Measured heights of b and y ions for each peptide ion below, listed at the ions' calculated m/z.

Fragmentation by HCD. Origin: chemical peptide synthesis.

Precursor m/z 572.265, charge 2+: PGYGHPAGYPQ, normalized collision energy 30
147.076 15 y1
155.081 3 b2
244.129 100 y2
318.145 1 b3
369.172 4 b8^2+
407.193 3 y3
450.704 8 b9^2+
499.230 3 b10^2+
512.225 22 b5
609.278 2 b6
632.304 6 y6
680.315 3 b7
737.337 7 b8
900.400 44 b9
1046.469 2 y10

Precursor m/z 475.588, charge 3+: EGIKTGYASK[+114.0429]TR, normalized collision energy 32
175.119 10 y1
187.071 3 b2
259.656 2 y3^2+
276.167 36 y2
303.172 12 y4^2+
338.690 6 y5^2+
518.305 32 y3
529.298 2 b5
563.304 10 y9^2+
586.320 3 b6
605.337 100 y4
619.846 1 y10^2+
648.357 3 y11^2+
676.374 45 y5
749.383 6 b7
820.420 2 b8
839.437 3 y6
896.458 5 y7
907.452 2 b9
997.506 7 y8

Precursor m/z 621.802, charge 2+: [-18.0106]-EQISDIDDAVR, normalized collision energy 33
175.119 25 y1
240.098 61 b2
274.187 7 y2
344.685 1 y6^2+
345.224 26 y3
353.182 41 b3
440.214 11 b4
460.251 28 y4
555.241 3 b5
575.278 55 y5
688.362 49 y6
803.389 44 y7
890.421 100 y8
1003.505 12 y9

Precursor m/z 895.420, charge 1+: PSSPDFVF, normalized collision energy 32
185.092 36 b2
265.155 10 y2
272.124 56 b3
369.177 11 b4
412.223 12 y3
484.204 98 b5
624.303 66 y5
631.272 100 b6
730.341 54 b7

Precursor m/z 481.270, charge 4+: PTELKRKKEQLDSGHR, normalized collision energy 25
156.593 2 y2^2+
175.119 11 y1
199.108 11 b2
228.619 12 y4^2+
286.133 4 y5^2+
312.178 3 y2
342.675 2 y6^2+
369.199 8 y3
413.579 5 b10^3+
451.273 30 b11^3+
456.231 27 y4
489.616 41 b12^3+
494.615 2 y12^3+
518.626 6 b13^3+
532.309 9 y13^3+
537.634 3 b14^3+
555.835 1 b9^2+
569.329 6 b5
571.258 22 y5
575.324 41 y14^3+
583.320 6 b15^3+
599.320 3 y10^2+
609.006 100 y15^3+
619.864 5 b10^2+
676.406 3 b11^2+
684.342 3 y6
733.920 7 b12^2+
805.947 2 b14^2+

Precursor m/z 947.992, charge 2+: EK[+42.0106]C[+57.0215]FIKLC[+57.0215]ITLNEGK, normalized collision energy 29
147.113 7 y1
204.134 91 y2
300.155 73 b2
333.177 37 y3
447.220 68 y4
460.186 55 b3
560.304 45 y5
607.254 41 b4
661.352 60 y6
720.339 32 b5
774.436 16 y7
798.418 33 y13^2+
883.471 25 y14^2+
934.466 52 y8
961.518 43 b7
1047.550 77 y9
1175.645 100 y10
1234.632 11 b9
1288.729 34 y11
1335.680 8 b10
1435.798 21 y12
1448.764 10 b11
1595.828 21 y13

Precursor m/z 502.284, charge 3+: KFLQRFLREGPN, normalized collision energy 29
133.061 2 y1
230.114 2 y2
337.211 1 b5^2+
558.799 5 y9^2+
615.341 39 y10^2+
638.370 1 b10^2+
685.363 1 y6
688.875 100 y11^2+
832.431 1 y7

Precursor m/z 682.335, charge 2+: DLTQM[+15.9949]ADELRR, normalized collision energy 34
175.119 100 y1
229.118 60 b2
330.166 26 b3
331.220 4 y2
344.690 6 y5^2+
380.209 8 y6^2+
444.304 20 y3
453.727 2 y7^2+
458.225 8 b4
517.756 2 y8^2+
568.280 16 y9^2+
573.347 72 y4
624.822 50 y10^2+
688.374 10 y5
759.411 16 y6
1189.552 6 b10

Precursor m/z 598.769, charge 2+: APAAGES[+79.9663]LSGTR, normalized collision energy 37
169.097 100 b2
175.119 63 y1
240.134 72 b3
311.171 9 b4
333.188 7 y3
420.220 26 y4
533.304 15 y5
563.250 13 y11^2+
886.367 12 y8
957.404 10 y9

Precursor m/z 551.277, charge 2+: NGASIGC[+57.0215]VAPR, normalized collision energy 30
172.072 27 b2
175.119 4 y1
243.109 28 b3
272.172 14 y2
330.141 10 b4
343.209 13 y3
430.226 2 y8^2+
442.277 7 y4
602.308 14 y5
659.329 100 y6
772.413 33 y7
859.445 75 y8
930.483 11 y9
987.504 4 y10

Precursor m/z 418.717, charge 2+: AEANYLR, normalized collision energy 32
175.119 23 y1
201.087 35 b2
272.124 2 b3
288.203 11 y2
451.266 14 y3
565.309 24 y4
636.346 100 y5
765.389 11 y6

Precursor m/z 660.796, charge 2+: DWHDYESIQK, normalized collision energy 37
147.113 84 y1
275.171 46 y2
388.255 17 y3
439.172 94 b3
467.172 10 b7^2+
475.287 35 y4
510.243 74 y8^2+
554.199 100 b4
603.283 9 y9^2+
604.330 16 y5
717.263 48 b5
767.393 33 y6
846.305 51 b6
882.420 55 y7
933.337 42 b7
1019.479 26 y8